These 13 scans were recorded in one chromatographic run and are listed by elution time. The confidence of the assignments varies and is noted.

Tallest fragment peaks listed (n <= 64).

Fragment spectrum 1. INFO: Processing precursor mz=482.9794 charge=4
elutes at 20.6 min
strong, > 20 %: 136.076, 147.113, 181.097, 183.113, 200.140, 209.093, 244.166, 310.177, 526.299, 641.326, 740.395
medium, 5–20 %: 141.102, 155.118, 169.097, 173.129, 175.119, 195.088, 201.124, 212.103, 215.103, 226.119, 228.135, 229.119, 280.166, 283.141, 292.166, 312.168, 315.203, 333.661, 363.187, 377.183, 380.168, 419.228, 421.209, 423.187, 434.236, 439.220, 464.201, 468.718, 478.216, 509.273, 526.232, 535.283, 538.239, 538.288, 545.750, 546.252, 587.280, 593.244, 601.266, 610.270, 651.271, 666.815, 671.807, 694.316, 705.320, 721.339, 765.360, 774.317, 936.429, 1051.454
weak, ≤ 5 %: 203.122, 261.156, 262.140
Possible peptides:
#1 ANGHASINIDTNKDDTDK, probability 99%
Chemical formula: C77H125N25O33 | Precursor neutral mass: 1927.888 Da
Peak annotations: 147.113: y(1), 593.244: y(5), 363.187: y(3), 526.232: y(9)++, 1051.454: y(9), 538.239: b(6), 936.429: y(8), 721.339: y(6), 765.360: b(8), 478.216: y(4), 380.168: b(4), 468.718: y(8)++, 262.140: y(2)

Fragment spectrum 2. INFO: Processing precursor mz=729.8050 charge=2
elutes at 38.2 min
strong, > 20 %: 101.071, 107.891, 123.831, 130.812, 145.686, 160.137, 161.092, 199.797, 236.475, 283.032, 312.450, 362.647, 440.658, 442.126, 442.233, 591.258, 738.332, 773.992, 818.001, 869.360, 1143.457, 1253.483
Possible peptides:
#1 TSQGSEMFGEEEK, probability 90%
Chemical formula: C59H91N15O26S | Precursor neutral mass: 1457.595 Da
Peak annotations: 591.258: y(5), 738.332: y(6), 101.071: immonium Q, 161.092: a(2), 869.360: y(7), 1253.483: y(11)-NH3

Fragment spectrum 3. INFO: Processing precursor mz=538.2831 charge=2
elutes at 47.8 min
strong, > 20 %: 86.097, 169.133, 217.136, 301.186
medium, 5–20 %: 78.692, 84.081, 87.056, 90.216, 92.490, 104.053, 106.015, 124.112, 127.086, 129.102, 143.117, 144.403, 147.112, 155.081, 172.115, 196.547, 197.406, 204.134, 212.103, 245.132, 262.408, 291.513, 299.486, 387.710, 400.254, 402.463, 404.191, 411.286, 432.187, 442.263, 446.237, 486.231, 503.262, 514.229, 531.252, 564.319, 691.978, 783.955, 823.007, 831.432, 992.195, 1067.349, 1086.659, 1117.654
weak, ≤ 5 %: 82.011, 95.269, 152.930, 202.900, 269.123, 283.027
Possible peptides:
#1 IMGPNYVPGK, probability 99%
Chemical formula: C49H78N12O13S | Precursor neutral mass: 1074.552 Da
Peak annotations: 301.186: y(3), 86.097: immonium L/I, 217.136: a(2), 387.710: y(7)++, 204.134: y(2), 129.102: y(1)-H2O, 400.254: y(4), 245.132: b(2), 147.112: y(1), 84.081: immonium K-NH3, 831.432: y(8), 127.086: internal GP-CO, 87.056: immonium N, 104.053: immonium M, 432.187: internal GPNY, 155.081: internal GP, 212.103: internal PN, 269.123: internal GPN

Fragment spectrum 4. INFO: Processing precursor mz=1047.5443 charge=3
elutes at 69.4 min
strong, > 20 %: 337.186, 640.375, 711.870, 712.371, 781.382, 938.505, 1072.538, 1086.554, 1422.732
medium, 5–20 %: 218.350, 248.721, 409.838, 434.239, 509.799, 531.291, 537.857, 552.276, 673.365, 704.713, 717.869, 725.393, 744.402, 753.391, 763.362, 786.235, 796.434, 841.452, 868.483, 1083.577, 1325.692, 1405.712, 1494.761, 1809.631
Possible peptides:
#1 AAGPSPAASAPPPPPPAAAAAPPAAPGSSYPTHLK, probability 60%
Precursor neutral mass: 3139.611 Da
Peak annotations: 1422.732: y(14), 712.371: y(14)++ isotope, 711.870: y(14)++, 1086.554: y(10), 337.186: internal PPAA, 781.382: b(10), 1072.538: b(13), 1083.577: y(23)++, 531.291: internal PPPPAA, 1325.692: y(13), 753.391: a(10), 434.239: internal PPPAA, 552.276: b(7), 1405.712: y(14)-NH3

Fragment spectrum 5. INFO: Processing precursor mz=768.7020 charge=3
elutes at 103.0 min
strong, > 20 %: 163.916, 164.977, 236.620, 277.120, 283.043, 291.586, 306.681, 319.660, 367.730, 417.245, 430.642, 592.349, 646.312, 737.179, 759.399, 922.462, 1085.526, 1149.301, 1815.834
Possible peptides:
#1 AREYQLNDSAAYYLNDLER, probability 90%
Chemical formula: C100H150N28O35 | Precursor neutral mass: 2303.084 Da
Peak annotations: 922.462: y(7), 759.399: y(6), 1085.526: y(8), 646.312: y(5), 417.245: y(3)

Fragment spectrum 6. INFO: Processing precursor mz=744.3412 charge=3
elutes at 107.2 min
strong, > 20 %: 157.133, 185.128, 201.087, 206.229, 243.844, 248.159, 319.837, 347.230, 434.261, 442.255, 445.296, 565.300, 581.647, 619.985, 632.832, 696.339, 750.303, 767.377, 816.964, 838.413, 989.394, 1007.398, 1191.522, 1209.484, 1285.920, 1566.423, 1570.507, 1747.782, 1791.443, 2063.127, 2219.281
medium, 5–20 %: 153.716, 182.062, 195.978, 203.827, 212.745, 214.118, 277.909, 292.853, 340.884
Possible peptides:
#1 LAEQAERYDDMAAAMMSVTK, probability 90%
Chemical formula: C92H151N25O33S3 | Precursor neutral mass: 2230.002 Da
Peak annotations: 838.413: y(8), 1191.522: b(10), 767.377: y(7), 185.128: b(2), 157.133: a(2), 696.339: y(6), 565.300: y(5), 248.159: y(2), 434.261: y(4), 201.087: internal AE, 347.230: y(3), 214.118: internal AAA

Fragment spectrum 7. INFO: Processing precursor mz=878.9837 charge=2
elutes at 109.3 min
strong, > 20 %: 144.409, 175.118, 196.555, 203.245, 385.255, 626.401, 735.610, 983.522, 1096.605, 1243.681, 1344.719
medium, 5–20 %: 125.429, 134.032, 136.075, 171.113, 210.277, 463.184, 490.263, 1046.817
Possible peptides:
#1 LPTTTFIGGNEGALPLR, probability 90%
Chemical formula: C79H129N21O24 | Precursor neutral mass: 1755.953 Da
Peak annotations: 983.522: y(10), 1096.605: y(11), 1243.681: y(12), 385.255: y(3), 175.118: y(1), 1344.719: y(13), 626.401: y(6), 171.113: internal IG

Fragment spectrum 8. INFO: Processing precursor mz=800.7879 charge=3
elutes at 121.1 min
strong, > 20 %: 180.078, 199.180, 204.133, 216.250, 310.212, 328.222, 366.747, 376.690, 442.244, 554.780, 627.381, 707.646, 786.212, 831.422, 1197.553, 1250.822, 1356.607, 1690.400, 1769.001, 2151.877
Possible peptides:
#1 LITLSLVANPSHLEAVDPVVQGK, probability 60%
Precursor neutral mass: 2399.342 Da
Peak annotations: 199.180: a(2), 627.381: y(6), 204.133: y(2), 328.222: b(3), 310.212: b(3)-H2O

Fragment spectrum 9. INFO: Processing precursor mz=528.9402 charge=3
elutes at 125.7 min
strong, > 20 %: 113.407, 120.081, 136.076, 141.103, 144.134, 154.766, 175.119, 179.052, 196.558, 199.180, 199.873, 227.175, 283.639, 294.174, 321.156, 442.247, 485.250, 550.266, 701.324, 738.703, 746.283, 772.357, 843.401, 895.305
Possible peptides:
#1 IIIGMDVAASEFYR, probability 90%
Chemical formula: C72H113N17O21S | Precursor neutral mass: 1583.799 Da
Peak annotations: 199.180: a(2), 120.081: immonium F, 485.250: y(3), 772.357: y(6), 843.401: y(7), 701.324: y(5), 175.119: y(1), 136.076: immonium Y, 227.175: b(2), 321.156: y(2)-NH3

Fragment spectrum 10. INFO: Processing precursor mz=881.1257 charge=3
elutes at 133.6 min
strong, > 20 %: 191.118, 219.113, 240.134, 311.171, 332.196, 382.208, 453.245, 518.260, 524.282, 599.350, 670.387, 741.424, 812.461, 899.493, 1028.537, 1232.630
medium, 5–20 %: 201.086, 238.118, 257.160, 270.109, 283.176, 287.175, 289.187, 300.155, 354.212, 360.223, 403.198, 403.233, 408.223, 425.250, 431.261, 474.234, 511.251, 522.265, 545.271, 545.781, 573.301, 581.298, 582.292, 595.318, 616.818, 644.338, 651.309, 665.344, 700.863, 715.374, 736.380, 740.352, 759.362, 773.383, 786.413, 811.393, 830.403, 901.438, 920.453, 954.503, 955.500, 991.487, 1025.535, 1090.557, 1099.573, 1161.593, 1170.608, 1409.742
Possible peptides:
#1 AFLADPSAFAVAAPAAAAESAAAPAAAAAK, probability 99%
Chemical formula: C119H185N31O37 | Precursor neutral mass: 2640.355 Da
Peak annotations: 599.350: y(7), 741.424: y(9), 240.134: internal AAP, 670.387: y(8), 899.493: y(11), 382.208: internal PAAAA, 311.171: internal AAPA, 453.245: internal PAAAAA, 1232.630: b(13), 219.113: b(2), 812.461: y(10), 332.196: b(3), 1028.537: y(12), 518.260: b(5), 191.118: a(2), 1161.593: b(12), 1099.573: y(13), 1090.557: b(11), 773.383: b(8), 991.487: b(10), 920.453: b(9), 511.251: internal PAAAAE, 1409.742: y(17), 289.187: y(3), 573.301: internal PSAFAV, 474.234: internal PSAFA, 360.223: y(4), 300.155: internal LAD, 403.233: b(4), 1170.608: y(14), 403.198: internal PSAF, 201.086: internal AE, 431.261: y(5)

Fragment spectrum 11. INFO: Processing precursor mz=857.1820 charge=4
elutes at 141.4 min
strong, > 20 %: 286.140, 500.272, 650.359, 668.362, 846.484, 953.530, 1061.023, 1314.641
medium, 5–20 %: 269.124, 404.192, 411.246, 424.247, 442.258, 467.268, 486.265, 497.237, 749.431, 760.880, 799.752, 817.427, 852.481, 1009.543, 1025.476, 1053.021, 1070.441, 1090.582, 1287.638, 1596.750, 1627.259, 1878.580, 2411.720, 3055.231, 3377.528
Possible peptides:
#1 VGTLGFLSTGDSGIPGNYGLWDQHTAIAWVHR, probability 60%
Precursor neutral mass: 3424.699 Da
Peak annotations: 1061.023: y(18)++, 668.362: y(5), 953.530: y(8), 269.124: internal PGN, 1090.582: y(9), 852.481: y(7), 411.246: y(3)

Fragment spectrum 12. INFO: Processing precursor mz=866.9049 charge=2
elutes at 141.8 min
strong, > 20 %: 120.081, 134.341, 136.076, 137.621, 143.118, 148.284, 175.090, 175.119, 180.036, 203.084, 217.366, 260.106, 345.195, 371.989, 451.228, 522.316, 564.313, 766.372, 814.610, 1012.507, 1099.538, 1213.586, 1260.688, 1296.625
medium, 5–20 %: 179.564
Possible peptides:
#1 AMGIM[+15.9949]NSFVSDIFER, probability 99%
Chemical formula: C75H117N19O24S2 | Precursor neutral mass: 1731.795 Da
Peak annotations: 766.372: y(6), 260.106: b(3), 1213.586: y(10), 564.313: y(4), 1012.507: y(8), 175.119: y(1), 120.081: immonium F, 1296.625: y(11)-CH4SO, 175.090: a(2), 203.084: b(2), 1099.538: y(9), 451.228: y(3)

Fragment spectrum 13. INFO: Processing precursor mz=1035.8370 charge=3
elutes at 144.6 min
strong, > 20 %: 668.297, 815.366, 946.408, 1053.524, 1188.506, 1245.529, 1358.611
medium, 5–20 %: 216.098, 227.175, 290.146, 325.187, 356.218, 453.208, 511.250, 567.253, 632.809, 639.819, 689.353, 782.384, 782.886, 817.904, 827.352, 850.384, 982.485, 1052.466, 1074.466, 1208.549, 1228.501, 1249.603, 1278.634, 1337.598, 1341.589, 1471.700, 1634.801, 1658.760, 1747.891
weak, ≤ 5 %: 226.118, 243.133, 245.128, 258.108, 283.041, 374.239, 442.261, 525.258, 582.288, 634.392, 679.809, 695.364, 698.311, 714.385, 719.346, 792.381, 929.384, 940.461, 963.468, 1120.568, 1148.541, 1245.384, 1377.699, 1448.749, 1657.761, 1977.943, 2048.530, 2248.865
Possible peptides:
#1 LLEMNLMHAPQVADAILGNQMFTNYDR, probability 99%
Chemical formula: C135H213N37O41S3 | Precursor neutral mass: 3104.489 Da
Peak annotations: 1245.529: y(10), 1358.611: y(11), 946.408: y(7), 815.366: y(6), 668.297: y(5), 1053.524: b(9), 1188.506: y(9), 216.098: internal TN, 1228.501: y(10)-NH3, 782.886: b(14)++ isotope, 1278.634: b(11), 639.819: b(11)++, 227.175: b(2), 356.218: b(3), 782.384: b(14)++, 1634.801: b(15), 567.253: y(4), 689.353: b(12)++, 453.208: y(3), 1471.700: y(12), 1074.466: y(8), 1341.589: y(11)-NH3, 1747.891: b(16), 982.485: b(8), 325.187: internal PQV, 817.904: b(15)++, 1658.760: y(14) isotope, 290.146: y(2), 511.250: internal PQVAD, 1448.749: b(13), 226.118: internal PQ, 243.133: internal LE, 582.288: internal PQVADA, 679.809: y(11)++, 1657.761: y(14), 714.385: b(6), 258.108: internal ADA, 1377.699: b(12), 929.384: y(7)-NH3

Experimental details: Sample source (organism): Sparus aurata. Sample conditions: material: liver; trial: overcrowding; time: 54 days. Peptides were produced with trypsin as the protease. Spectra from Q Exactive.